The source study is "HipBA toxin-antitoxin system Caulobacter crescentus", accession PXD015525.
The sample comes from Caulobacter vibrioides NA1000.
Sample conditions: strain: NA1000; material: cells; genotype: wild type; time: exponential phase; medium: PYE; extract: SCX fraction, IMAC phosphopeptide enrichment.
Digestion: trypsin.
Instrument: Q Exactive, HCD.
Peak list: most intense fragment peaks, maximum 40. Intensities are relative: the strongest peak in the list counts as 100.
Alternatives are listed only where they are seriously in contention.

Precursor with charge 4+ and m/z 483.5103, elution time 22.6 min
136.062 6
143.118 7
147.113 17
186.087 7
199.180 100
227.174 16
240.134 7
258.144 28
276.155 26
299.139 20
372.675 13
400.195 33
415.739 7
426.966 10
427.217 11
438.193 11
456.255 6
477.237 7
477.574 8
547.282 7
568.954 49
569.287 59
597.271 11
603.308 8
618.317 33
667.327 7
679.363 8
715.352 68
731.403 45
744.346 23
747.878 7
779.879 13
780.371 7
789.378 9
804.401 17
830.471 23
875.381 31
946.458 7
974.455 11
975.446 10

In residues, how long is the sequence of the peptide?
A total of 16 residues.

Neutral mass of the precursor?
The value is 1930.012 Da, the product of (m/z − 1.00728) and 4.

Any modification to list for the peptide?
The answer is no.

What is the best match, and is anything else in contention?
1. LIPNNRDFMVLARDEK | 99%

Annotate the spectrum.
147.113 -> y1, 199.180 -> a2, 227.174 -> b2, 258.144 -> y2-H2O, 276.155 -> y2, 415.739 -> y7++, 426.966 -> y14++++, 427.217 -> y14++++ iso1, 456.255 -> internal-LARD, 547.282 -> y4, 568.954 -> y14+++, 569.287 -> y14+++ iso1, 597.271 -> internal-PNNRD, 618.317 -> y5, 731.403 -> y6, 804.401 -> y13++, 830.471 -> y7